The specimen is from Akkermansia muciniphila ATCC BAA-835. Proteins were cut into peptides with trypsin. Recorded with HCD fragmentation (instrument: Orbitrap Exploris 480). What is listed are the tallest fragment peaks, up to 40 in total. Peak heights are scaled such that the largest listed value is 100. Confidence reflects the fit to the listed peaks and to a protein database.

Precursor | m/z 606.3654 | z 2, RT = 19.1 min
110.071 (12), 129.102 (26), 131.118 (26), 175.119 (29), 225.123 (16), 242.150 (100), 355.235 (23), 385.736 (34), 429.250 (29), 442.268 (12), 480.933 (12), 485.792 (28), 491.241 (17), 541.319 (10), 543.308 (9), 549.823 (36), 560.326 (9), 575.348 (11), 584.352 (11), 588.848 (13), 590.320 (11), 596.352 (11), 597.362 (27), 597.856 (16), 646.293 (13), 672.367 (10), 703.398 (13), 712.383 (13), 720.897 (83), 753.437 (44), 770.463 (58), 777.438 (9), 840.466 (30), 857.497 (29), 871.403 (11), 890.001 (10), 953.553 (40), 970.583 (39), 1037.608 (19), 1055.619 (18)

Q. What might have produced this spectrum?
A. LQLSPIAGTRR
Conf.: very high
Next best: none

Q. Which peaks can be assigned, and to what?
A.
m/z 175.119: y1+
m/z 225.123: b2-NH3+
m/z 242.150: b2+
m/z 355.235: b3+
m/z 385.736: y7++
m/z 429.250: y8++
m/z 442.268: b4+
m/z 485.792: y9++
m/z 549.823: y10++
m/z 560.326: y5+
m/z 596.352: internal PIAGTR
m/z 597.362: prec-H2O++
m/z 597.856: prec-NH3++
m/z 753.437: y7-NH3+
m/z 770.463: y7+
m/z 840.466: y8-NH3+
m/z 857.497: y8+
m/z 953.553: y9-NH3+
m/z 970.583: y9+
m/z 1037.608: b10+

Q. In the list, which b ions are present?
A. b2, b3, b4 and b10.

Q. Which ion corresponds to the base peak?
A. Peak m/z 242.150 -> b2+: the first 2 residues (LQ), charge 1+.

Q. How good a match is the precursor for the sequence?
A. The computed m/z is 606.3646; the error is therefore +1.4 ppm.